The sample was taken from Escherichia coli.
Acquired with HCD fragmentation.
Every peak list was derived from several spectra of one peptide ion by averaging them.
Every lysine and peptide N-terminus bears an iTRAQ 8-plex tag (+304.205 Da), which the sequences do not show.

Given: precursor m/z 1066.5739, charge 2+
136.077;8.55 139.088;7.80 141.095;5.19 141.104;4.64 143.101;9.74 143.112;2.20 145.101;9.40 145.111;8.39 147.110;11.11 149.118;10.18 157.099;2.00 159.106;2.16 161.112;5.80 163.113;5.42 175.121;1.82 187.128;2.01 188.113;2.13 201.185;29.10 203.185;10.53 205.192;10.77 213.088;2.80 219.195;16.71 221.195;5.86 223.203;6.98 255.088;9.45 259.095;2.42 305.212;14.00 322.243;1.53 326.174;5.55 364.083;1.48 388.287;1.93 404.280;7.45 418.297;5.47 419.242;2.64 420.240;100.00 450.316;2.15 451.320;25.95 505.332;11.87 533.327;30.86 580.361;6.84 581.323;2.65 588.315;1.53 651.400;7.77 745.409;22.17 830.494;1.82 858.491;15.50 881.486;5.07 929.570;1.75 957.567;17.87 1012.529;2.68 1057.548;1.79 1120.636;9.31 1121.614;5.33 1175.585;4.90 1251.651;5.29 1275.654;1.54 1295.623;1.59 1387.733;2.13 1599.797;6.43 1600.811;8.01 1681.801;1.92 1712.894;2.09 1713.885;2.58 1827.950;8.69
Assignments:
* 451.320 = y1+ +K
* 580.361 = y2+ +E
* 651.400 = y3+ +A
* 881.486 = y5+ +TE
* 1012.529 = y6+ +M
* 1175.585 = y7+ +Y
* 588.315 = y7++
* 1387.733 = y9+ +LV
* 1599.797 = y11+ +PD
* 1712.894 = y12+ +L
* 420.240 = b1+ +D
* 533.327 = b2+ +L
* 745.409 = b4+ +PD
* 858.491 = b5+ +L
* 957.567 = b6+ +V
* 1120.636 = b7+ +Y
* 1251.651 = b8+ +M
* 1681.801 = b12+
* 505.332 = a2+
* 830.494 = a5+
* 929.570 = a6+
* 1057.548 = prec-H2O++
* 213.088 = internal-PD
* 326.174 = internal-LPD
* 136.077 = immonium Y
* 305.212 = cleaved tag
* 1600.811 = y11+ isotope
* 1713.885 = y12+ isotope
Assignment: DLPDLVYMTEAEK, 0.99
Monoisotopic mass: 2131.1332 Da; Cleavages seen: 10 of 12; Stretches of unproven order: P3-D4, T9-E10